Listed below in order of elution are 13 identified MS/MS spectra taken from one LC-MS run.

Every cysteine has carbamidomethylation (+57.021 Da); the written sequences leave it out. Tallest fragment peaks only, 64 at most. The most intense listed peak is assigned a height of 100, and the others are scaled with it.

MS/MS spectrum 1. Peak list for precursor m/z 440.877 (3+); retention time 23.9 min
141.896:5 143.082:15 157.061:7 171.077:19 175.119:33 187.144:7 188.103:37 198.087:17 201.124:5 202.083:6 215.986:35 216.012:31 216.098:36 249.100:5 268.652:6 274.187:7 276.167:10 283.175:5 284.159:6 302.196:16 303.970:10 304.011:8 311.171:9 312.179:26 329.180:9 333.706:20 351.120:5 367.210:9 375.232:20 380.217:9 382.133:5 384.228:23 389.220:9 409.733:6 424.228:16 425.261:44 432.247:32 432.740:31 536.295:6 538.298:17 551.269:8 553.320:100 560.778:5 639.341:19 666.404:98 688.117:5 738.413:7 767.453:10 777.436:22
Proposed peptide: SNEDHVTYVTR (strong, 90%)
Molecular formula: C55H85N17O21 | Calculated monoisotopic mass: 1319.6106 Da | Protein: IQ motif and SEC7 domain-containing protein 3 (iqsec3b, A0A8N7UUK6) | Measured neutral mass: 1319.609 Da
Explained peaks: 175.119: y1+; 202.083: b2+; 276.167: y2+; 311.171: y5-H2O++; 375.232: y3+; 538.298: y4+; 551.269: y9-H2O++; 639.341: y5+; 738.413: y6+
Probably co-isolated: NTLQLHR/2 at m/z 441.25, with 216.098: b2+; 312.179: y2+; 329.180: b3+; 425.261: y3+; 553.320: y4+; 666.404: y5+; 767.453: y6+

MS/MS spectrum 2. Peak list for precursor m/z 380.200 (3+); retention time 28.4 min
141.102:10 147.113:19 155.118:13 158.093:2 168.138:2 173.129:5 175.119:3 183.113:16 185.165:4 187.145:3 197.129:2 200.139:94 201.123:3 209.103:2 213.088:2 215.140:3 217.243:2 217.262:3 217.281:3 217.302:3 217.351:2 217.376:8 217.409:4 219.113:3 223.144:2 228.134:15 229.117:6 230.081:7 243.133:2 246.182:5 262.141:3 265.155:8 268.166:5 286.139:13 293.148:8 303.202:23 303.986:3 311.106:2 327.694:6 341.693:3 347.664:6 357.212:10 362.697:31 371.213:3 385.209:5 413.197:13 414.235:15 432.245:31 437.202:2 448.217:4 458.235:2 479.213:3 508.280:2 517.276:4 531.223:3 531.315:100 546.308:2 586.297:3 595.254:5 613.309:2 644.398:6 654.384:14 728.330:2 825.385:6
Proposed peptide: ITVPDTHEAR (strong, 90%)
Molecular formula: C48H79N15O17 | Calculated monoisotopic mass: 1137.5778 Da | Protein: Phosphatidylinositol 4-kinase, catalytic, alpha b isoform X1 (pi4kab, A0AC58G8E3) | Measured neutral mass: 1137.578 Da
Explained peaks: 158.093: y1-NH3+; 175.119: y1+; 187.145: a2+; 197.129: b2-H2O+; 215.140: b2+; 413.197: y7++; 508.280: b5-H2O+; 613.309: y5+; 728.330: y6+; 825.385: y7+

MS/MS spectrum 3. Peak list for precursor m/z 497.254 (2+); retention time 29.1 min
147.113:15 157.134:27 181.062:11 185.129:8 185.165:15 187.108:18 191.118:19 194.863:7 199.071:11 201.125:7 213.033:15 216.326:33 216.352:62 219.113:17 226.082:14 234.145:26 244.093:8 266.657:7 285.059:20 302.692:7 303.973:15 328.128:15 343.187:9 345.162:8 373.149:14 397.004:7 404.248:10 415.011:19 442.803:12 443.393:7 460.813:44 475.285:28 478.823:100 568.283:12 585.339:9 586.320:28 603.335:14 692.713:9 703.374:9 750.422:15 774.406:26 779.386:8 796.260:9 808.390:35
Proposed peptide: ENFQAAVSK (very strong, 99%)
Molecular formula: C43H68N12O15 | Calculated monoisotopic mass: 992.4927 Da | Protein: Carnitine O-palmitoyltransferase 2, mitochondrial (cpt2, Q5U3U3) | Measured neutral mass: 992.493 Da
Explained peaks: 147.113: y1+; 226.082: b2-H2O+; 234.145: y2+; 244.093: b2+; 373.149: b3-H2O+; 404.248: y4+; 475.285: y5+; 585.339: y6-H2O+; 586.320: y6-NH3+; 603.335: y6+; 750.422: y7+

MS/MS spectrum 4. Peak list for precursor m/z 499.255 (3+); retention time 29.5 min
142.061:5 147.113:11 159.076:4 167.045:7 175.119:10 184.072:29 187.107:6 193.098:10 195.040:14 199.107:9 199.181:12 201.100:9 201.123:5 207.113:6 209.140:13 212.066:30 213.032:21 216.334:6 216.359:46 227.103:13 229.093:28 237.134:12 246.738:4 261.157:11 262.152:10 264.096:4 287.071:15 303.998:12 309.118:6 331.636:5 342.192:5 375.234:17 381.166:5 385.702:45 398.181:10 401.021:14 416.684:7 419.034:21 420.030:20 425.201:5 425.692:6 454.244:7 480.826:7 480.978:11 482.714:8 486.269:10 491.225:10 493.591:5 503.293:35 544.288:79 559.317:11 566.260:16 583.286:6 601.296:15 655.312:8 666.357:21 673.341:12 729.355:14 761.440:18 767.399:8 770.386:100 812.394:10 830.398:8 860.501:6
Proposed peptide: ERVSEQTYQLSR (very strong, 99%)
Molecular formula: C62H102N20O23 | Calculated monoisotopic mass: 1494.7427 Da | Protein: Syntaxin-binding protein 1 (stxbp1a, A0A0R4IQM9) | Measured neutral mass: 1494.743 Da
Explained peaks: 175.119: y1+; 262.152: y2+; 375.234: y3+; 454.244: b4-H2O+; 486.269: y4-NH3+; 503.293: y4+; 583.286: b5-H2O+; 601.296: b5+; 666.357: y5+; 729.355: b6+; 767.399: y6+; 812.394: b7-H2O+; 830.398: b7+

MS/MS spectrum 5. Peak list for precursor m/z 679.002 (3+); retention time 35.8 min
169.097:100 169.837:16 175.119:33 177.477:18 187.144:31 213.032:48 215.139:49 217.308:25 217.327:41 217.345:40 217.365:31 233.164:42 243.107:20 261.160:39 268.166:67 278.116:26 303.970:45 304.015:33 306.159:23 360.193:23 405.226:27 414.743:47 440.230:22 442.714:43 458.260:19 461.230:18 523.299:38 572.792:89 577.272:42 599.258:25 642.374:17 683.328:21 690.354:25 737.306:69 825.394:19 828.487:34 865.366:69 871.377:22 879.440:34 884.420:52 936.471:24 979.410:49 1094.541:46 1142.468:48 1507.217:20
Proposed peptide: PAVPSSSESVGTGPVCPHAAK (strong, 90%)
Molecular formula: C86H139N25O30S | Calculated monoisotopic mass: 2033.9840 Da | Protein: Cystathionine beta-synthase (cbsb, A0A8M1N4Z7) | Measured neutral mass: 2033.984 Da
Explained peaks: 169.097: b2+; 268.166: b3+; 440.230: y8++; 523.299: y5+; 683.328: y6+; 884.420: y18++; 936.471: y9+; 1094.541: y11+
Probably co-isolated: ITYNQCGDVMR/2 at m/z 678.81, with 175.119: y1+; 215.139: b2+; 306.159: y2+; 405.226: y3+; 577.272: y5+; 737.306: y6+; 865.366: y7+; 979.410: y8+; 1142.468: y9+

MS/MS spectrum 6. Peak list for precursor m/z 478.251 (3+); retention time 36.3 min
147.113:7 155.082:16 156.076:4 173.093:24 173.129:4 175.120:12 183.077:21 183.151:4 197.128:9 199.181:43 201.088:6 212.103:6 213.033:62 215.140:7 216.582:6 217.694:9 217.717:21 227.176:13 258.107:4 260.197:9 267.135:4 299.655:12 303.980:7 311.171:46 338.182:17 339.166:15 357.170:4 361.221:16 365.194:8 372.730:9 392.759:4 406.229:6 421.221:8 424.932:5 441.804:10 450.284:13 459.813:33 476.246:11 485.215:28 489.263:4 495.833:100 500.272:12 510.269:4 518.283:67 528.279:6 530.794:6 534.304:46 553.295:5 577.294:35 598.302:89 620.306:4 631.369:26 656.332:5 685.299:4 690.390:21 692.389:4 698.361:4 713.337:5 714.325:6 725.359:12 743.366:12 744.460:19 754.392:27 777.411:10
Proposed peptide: EREIQSITDVSR (strong, 90%)
Molecular formula: C58H101N19O23 | Calculated monoisotopic mass: 1431.7318 Da | Protein: Solute carrier family 12 member 5b isoform X1 (slc12a5b, A0A8M3B534) | Measured neutral mass: 1431.731 Da
Explained peaks: 175.120: y1+; 361.221: y3+; 476.246: y4+; 510.269: b4-H2O+; 528.279: b4+; 577.294: y5+; 656.332: b5+; 690.390: y6+; 725.359: b6-H2O+; 743.366: b6+; 777.411: y7+

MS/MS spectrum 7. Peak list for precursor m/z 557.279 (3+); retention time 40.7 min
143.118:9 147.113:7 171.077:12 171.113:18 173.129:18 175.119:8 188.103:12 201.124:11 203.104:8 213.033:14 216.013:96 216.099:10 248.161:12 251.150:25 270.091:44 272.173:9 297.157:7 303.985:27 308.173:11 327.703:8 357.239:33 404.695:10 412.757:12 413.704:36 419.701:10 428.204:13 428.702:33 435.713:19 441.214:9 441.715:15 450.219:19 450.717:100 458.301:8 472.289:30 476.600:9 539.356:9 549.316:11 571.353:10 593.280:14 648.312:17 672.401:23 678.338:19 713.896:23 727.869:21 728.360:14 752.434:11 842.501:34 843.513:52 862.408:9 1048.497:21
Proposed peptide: NTVGIHPTCAEELTK (strong, 90%)
Molecular formula: C70H116N20O25S | Calculated monoisotopic mass: 1668.8141 Da | Protein: thioredoxin-disulfide reductase (NADPH) (txnrd2.2, A0AB13A3F5) | Measured neutral mass: 1668.815 Da
Explained peaks: 147.113: y1+; 188.103: a2+; 216.099: b2+; 248.161: y2+; 297.157: b3-H2O+; 593.280: y10++; 678.338: y12++; 727.869: y13++; 1048.497: y9+

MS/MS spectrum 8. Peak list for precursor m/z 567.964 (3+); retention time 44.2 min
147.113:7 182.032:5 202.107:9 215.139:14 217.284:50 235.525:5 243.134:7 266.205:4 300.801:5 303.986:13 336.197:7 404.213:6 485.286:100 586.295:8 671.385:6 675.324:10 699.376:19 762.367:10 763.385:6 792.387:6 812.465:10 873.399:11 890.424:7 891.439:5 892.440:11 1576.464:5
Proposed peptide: ERVNSLIQSGVDEGAK (strong, 90%)
Molecular formula: C70H120N22O27 | Calculated monoisotopic mass: 1700.8693 Da | Protein: Methylmalonate-semialdehyde/malonate-semialdehyde dehydrogenase [acylating], mitochondrial (aldh6a1, Q6DHT4) | Measured neutral mass: 1700.870 Da
Explained peaks: 147.113: y1+; 404.213: y4+; 586.295: b5+; 671.385: a6+; 675.324: y7+; 699.376: b6+; 762.367: y8+; 812.465: b7+; 873.399: y9-NH3+; 890.424: y9+

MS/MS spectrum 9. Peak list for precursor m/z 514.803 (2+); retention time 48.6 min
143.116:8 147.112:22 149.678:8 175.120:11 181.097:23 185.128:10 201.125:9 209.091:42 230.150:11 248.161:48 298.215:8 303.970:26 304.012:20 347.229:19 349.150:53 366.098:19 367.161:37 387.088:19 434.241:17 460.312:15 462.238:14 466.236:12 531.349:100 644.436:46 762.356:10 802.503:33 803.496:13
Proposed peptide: EPGTIALVTK (very strong, 99%)
Molecular formula: C46H81N11O15 | Calculated monoisotopic mass: 1027.5914 Da | Protein: GrpE protein homolog (grpel1, Q32PS5) | Measured neutral mass: 1027.591 Da
Explained peaks: 147.112: y1+; 185.128: internal IA; 201.125: internal VT; 209.091: b2-H2O+; 230.150: y2-H2O+; 248.161: y2+; 347.229: y3+; 367.161: b4-H2O+; 460.312: y4+; 531.349: y5+; 644.436: y6+; 802.503: y8+

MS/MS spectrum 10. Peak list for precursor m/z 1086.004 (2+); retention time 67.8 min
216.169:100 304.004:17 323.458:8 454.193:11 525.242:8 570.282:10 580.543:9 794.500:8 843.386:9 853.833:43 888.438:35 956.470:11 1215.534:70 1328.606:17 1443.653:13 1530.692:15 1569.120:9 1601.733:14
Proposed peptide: VGNEGLASDLPDDPDTEDALK (strong, 90%)
Molecular formula: C90H143N23O39 | Calculated monoisotopic mass: 2169.9914 Da | Protein: Striatin-3 isoform X1 (strn3, A0A8M2B571) | Measured neutral mass: 2169.993 Da
Explained peaks: 570.282: b6+; 843.386: b9+; 888.438: y8+; 956.470: b10+; 1215.534: y11+; 1328.606: y12+; 1443.653: y13+; 1530.692: y14+; 1601.733: y15+

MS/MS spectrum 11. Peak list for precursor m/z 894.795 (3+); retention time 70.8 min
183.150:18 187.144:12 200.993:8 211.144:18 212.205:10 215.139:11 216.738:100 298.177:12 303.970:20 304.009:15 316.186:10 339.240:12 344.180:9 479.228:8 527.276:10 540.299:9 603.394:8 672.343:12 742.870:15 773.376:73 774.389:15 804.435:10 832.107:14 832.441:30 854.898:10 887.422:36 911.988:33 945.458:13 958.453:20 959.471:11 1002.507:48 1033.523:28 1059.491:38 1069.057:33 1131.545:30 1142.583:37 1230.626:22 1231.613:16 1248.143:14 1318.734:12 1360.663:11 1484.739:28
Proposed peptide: TSPLFANEPLKPSQITANPSETSPR (strong, 90%)
Molecular formula: C117H188N32O40 | Calculated monoisotopic mass: 2681.3661 Da | Protein: Microtubule-associated protein (map4l, E7FBI2) | Measured neutral mass: 2681.363 Da
Explained peaks: 298.177: internal SPL; 339.240: internal PLK; 742.870: y14++; 773.376: y7+; 832.107: y23+++; 832.441: y23+++ isotope; 887.422: y8+; 911.988: y17++; 958.453: y9+; 1033.523: y19++; 1059.491: y10+; 1069.057: y20++; 1142.583: y21++; 1484.739: y14+

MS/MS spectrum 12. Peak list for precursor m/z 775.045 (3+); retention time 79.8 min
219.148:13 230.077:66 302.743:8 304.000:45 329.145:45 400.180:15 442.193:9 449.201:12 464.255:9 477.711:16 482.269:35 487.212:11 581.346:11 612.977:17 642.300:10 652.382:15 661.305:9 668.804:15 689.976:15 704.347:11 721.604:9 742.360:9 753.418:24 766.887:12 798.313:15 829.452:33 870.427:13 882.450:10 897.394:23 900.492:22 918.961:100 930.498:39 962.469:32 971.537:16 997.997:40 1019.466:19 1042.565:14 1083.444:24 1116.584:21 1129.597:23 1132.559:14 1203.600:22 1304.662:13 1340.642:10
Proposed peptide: DNVASPGGATIHALHVMESGGFR (strong, 90%)
Molecular formula: C99H155N31O32S | Calculated monoisotopic mass: 2322.1175 Da | Protein: Pyrroline-5-carboxylate reductase 1a isoform X1 (pycr1a, A0AC58II33) | Measured neutral mass: 2322.113 Da
Explained peaks: 230.077: b2+; 329.145: b3+; 400.180: b4+; 487.212: b5+; 870.427: y17++; 918.961: y18++; 962.469: y19++; 997.997: y20++; 1019.466: y9+; 1132.559: y10+; 1203.600: y11+; 1304.662: b14+; 1340.642: y12+
Probably co-isolated: HSDVNMNVGELSAAFTAVPTHK/3 at m/z 775.71, with 482.269: y4+; 798.313: b7+; 900.492: y8+; 1042.565: y10+; 1083.444: b10+; 1129.597: y11+

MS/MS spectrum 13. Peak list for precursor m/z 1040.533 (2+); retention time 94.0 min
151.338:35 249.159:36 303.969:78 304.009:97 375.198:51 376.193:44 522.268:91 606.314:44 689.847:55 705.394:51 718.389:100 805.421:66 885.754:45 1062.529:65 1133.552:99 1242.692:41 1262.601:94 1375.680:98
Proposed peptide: LYTLDVLEAQESPVFNNK (very strong, 99%)
Molecular formula: C94H146N22O31 | Calculated monoisotopic mass: 2079.0524 Da | Protein: Vacuolar protein-sorting-associated protein 25 (vps25, Q6NWF4) | Measured neutral mass: 2079.051 Da
Explained peaks: 249.159: a2+; 375.198: y3+; 522.268: y4+; 606.314: b5+; 705.394: b6+; 718.389: y6+; 805.421: y7+; 1062.529: y9+; 1133.552: y10+; 1262.601: y11+; 1375.680: y12+

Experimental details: Sample: Danio rerio. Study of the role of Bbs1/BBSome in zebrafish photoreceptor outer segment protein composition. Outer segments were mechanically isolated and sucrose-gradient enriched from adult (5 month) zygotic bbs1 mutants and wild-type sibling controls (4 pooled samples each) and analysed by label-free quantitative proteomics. Experimental condition: material: photoreceptor outer segments (retina); genotype: bbs1 knockout; time: adult, 5 months; extract: sucrose gradient enriched outer segments. Proteins were cut into peptides with trypsin. Note that the data were acquired on Q Exactive HF with HCD fragmentation.